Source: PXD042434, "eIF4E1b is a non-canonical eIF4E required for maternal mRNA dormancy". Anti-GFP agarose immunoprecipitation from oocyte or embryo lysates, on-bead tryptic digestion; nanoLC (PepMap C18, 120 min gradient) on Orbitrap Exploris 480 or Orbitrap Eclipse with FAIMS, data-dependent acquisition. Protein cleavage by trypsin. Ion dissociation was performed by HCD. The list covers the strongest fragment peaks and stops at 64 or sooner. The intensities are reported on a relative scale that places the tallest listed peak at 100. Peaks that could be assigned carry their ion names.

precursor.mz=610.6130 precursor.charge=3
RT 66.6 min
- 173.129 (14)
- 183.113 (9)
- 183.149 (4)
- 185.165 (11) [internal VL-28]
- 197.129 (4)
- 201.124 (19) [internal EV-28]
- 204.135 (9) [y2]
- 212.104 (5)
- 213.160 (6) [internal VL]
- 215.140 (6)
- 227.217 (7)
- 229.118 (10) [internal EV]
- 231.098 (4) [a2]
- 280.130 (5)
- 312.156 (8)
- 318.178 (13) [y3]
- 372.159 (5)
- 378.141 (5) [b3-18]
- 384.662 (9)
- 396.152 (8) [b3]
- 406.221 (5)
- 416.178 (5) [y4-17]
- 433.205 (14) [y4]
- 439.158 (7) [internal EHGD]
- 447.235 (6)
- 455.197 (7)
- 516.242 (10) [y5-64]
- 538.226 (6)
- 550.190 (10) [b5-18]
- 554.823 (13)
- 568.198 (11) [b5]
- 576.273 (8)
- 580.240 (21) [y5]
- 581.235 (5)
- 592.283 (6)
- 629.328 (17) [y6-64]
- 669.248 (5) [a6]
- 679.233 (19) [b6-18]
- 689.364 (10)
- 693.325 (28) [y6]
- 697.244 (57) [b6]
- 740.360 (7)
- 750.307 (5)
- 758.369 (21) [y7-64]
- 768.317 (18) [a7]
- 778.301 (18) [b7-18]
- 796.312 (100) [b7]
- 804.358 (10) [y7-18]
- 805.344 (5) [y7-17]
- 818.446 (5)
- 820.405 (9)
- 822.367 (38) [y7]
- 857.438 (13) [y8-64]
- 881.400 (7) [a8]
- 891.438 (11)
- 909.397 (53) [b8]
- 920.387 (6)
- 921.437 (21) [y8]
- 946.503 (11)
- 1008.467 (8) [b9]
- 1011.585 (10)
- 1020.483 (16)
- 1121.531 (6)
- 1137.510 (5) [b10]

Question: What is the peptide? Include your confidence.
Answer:
* EEHGDEVLVELM[Oxidation]DNGK, 0.99